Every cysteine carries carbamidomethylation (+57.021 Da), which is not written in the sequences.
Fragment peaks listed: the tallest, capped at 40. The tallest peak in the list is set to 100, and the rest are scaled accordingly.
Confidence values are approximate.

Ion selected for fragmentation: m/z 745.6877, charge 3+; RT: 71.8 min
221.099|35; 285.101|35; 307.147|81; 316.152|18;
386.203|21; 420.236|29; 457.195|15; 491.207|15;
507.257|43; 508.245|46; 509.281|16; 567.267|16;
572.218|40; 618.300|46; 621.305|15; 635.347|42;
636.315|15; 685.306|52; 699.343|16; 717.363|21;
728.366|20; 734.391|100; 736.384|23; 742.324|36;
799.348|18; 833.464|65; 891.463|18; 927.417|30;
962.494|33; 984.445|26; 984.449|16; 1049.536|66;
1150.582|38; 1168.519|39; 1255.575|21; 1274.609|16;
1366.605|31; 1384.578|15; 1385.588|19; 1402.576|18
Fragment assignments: b2 285.101 | y2 307.147 | int SEV 316.152 | y3 420.236 | b4 457.195 | y4 507.257 | b5 572.218 | y5-NH3 618.300 | b6-CH4SO 621.305 | b6 685.306 | y6-NH3 717.363 | y6 734.391 | b7 742.324 | b8 799.348 | y7 833.464 | b9 927.417 | y8 962.494 | b10 984.445 | y9 1049.536 | y10 1150.582 | b12-H2O 1168.519 | b14-H2O 1384.578 | b14-NH3 1385.588 | b14 1402.576
Leading candidate: M[Oxidation]HTADIGGQGTTSEVVQSICK - 99%
Modifications: oxidation on M1; Molecular formula: C90H151N27O35S2; Calculated monoisotopic mass: 2234.0307 Da; Bonds covered: 16 of 20; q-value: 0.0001

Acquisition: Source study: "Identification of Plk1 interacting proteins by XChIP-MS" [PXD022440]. Derived from Xenopus laevis. Recorded for this sample: material: chromatin immunoprecipitate from sperm nuclei replicated in egg extract; extract: formaldehyde cross-linked chromatin immunoprecipitation, in-gel tryptic digest. Protease: trypsin. Instrument used: TripleTOF 4600.